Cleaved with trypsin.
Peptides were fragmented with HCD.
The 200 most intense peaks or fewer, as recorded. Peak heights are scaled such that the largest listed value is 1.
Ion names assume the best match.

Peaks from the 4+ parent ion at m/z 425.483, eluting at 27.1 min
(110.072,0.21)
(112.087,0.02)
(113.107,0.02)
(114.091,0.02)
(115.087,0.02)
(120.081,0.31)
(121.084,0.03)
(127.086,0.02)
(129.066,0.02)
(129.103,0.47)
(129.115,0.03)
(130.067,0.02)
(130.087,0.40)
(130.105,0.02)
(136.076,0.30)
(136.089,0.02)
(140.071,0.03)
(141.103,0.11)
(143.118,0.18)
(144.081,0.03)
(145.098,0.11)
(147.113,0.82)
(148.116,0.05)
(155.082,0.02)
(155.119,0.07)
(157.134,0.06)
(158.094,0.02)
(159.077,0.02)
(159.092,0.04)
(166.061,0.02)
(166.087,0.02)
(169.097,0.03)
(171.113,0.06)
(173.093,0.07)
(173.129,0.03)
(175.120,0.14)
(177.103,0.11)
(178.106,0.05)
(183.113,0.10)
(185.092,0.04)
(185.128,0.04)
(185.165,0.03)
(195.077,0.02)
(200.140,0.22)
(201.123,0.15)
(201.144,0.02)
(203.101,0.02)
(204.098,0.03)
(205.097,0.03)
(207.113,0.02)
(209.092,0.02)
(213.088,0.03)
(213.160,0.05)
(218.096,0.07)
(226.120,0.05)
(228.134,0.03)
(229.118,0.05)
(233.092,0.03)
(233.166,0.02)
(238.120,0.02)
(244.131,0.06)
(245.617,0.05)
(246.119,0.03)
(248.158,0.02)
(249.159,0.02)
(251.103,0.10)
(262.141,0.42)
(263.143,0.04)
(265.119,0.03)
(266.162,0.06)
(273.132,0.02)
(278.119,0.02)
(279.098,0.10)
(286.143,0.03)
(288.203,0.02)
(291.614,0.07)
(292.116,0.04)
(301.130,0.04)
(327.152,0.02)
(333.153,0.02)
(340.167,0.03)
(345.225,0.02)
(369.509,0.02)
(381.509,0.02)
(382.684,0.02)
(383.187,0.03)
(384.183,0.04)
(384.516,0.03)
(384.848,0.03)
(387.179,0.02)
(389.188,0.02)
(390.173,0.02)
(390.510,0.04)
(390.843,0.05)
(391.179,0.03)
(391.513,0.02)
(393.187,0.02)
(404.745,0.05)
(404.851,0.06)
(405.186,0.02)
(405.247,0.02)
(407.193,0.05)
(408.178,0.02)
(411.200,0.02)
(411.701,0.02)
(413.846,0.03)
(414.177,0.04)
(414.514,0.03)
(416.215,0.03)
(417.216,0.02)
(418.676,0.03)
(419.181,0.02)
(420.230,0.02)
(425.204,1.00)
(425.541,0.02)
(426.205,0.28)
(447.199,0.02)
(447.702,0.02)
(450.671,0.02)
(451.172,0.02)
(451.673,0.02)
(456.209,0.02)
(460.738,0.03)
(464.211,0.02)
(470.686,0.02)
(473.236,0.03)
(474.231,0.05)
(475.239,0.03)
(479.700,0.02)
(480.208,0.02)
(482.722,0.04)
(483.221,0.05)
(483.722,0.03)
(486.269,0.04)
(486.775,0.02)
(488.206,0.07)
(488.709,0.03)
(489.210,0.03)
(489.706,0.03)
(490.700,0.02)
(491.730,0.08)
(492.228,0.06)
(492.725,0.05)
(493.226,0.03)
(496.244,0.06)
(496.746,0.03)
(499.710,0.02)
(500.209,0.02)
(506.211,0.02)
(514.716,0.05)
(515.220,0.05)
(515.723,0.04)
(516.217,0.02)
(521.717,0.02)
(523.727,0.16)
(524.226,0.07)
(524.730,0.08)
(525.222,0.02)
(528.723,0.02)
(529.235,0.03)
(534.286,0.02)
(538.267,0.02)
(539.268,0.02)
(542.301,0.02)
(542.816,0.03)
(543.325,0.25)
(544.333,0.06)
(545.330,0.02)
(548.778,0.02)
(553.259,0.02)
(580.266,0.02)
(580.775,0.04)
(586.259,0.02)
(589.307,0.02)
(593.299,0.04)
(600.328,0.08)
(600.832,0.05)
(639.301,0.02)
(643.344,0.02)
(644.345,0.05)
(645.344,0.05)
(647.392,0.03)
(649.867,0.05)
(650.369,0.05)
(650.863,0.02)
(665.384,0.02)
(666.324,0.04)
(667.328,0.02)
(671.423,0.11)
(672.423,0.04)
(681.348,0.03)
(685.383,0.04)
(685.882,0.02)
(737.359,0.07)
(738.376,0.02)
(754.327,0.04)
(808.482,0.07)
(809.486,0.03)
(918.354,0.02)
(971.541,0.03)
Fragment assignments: 175.120: y1, 288.203: y2, 345.225: y3, 543.325: y5, 671.423: y6, 808.482: y7, 404.745: y7(2+), 971.541: y8, 486.269: y8(2+), 542.816: y9(2+), 600.328: y10(2+), 649.867: y11(2+), 685.383: y12(2+), 229.118: b2, 158.094: y1-NH3, 383.187: b4-H2O, 201.123: a2, 110.072: Imm-H, 112.087: Imm-R-NH3, 129.115: Imm-R, 136.076: Imm-Y, 405.247: y7(2+) 13C, 486.775: y8(2+) 13C, 544.333: y5 13C, 600.832: y10(2+) 13C, 650.369: y11(2+) 13C, 672.423: y6 13C, 685.882: y12(2+) 13C, 809.486: y7 13C
Peptide: VETAVDLYHKPTGIR (near certain)
Modifications: none; Chemical formula: C76H123N21O23; Intensity explained: 17%; Bond coverage: 12 of 14; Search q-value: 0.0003; Residues whose order the peaks leave open: V1-E2, P11-T12